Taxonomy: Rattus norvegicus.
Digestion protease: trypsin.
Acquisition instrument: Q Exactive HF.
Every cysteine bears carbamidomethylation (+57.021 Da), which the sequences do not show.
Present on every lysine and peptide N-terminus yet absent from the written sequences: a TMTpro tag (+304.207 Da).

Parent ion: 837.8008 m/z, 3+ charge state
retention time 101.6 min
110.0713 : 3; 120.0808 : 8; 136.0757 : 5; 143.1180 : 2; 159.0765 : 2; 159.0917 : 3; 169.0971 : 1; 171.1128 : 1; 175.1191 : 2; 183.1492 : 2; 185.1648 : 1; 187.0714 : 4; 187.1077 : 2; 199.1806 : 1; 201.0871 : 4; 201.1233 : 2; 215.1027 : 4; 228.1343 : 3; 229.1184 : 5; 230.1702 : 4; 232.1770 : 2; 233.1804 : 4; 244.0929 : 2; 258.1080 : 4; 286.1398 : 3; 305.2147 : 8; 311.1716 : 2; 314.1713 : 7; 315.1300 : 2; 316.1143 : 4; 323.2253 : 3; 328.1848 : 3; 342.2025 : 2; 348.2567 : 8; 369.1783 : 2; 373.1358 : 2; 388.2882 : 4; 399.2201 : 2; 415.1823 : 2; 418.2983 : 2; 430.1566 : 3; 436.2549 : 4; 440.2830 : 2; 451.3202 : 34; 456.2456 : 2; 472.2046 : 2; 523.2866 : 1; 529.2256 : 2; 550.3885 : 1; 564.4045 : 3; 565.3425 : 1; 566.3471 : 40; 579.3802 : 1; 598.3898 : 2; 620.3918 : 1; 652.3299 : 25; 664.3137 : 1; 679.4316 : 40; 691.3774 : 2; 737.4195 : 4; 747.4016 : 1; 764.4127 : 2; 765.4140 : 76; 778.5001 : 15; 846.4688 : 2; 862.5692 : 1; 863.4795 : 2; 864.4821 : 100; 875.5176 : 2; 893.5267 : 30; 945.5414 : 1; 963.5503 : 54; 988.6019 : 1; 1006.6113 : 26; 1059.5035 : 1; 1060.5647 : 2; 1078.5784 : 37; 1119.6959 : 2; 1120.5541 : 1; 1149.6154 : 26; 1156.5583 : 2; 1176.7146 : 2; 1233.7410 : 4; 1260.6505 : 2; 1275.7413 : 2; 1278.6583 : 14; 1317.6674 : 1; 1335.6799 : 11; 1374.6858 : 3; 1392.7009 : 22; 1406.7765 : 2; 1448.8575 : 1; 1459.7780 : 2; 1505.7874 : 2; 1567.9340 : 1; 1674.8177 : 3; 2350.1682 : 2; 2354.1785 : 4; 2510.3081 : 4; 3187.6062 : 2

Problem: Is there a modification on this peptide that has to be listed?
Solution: Modifications to report: none.

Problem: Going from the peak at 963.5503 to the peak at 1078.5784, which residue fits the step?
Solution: Taking the difference yields 115.0281, in agreement with aspartate (D), residue mass 115.0269.

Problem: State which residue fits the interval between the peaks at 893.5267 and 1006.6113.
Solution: It works out to 113.0846, which fits leucine or isoleucine (L/I) (residue mass 113.0841).

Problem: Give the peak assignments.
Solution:
ion	m/z
b5+	864.4821
b4+	765.4140
b6+	963.5503
y3+	679.4316
y2+	566.3471
b7+	1078.5784
y1+	451.3202
y5+	893.5267
b8+	1149.6154
y6+	1006.6113
b3+	652.3299
b11+	1392.7009
y4+	778.5001
b9+	1278.6583
b10+	1335.6799
cleaved tag	305.2147
int. VVD	314.1713
int. ID	229.1184
int. DA	187.0714
b1+	436.2549
int. AE	201.0871
int. DAE	316.1143
int. AEG	258.1080
y9+	1233.7410
int. VD	215.1027
a4+	737.4195
int. IDV	328.1848
int. VDA	286.1398
b11-H2O+	1374.6858
int. GGI	228.1343
int. GI-CO	143.1180
int. VDAE	415.1823
int. EIV	342.2025
b12+	1505.7874
int. DA-CO	159.0765
int. DAEG	373.1358
int. EGG	244.0929
y5-H2O+	875.5176
int. ID-CO	201.1233
int. AEGG	315.1300
b9-H2O+	1260.6505
y8+	1176.7146
y7+	1119.6959
int. VD-CO	187.1077
b5-H2O+	846.4688
b7-H2O+	1060.5647
int. GI	171.1128
b6-H2O+	945.5414
y6-H2O+	988.6019
b10-H2O+	1317.6674
b2+	523.2866
b4-H2O+	747.4016

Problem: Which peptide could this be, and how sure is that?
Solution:
1. MSEIVVDAEGGIIDVIDK: 0.99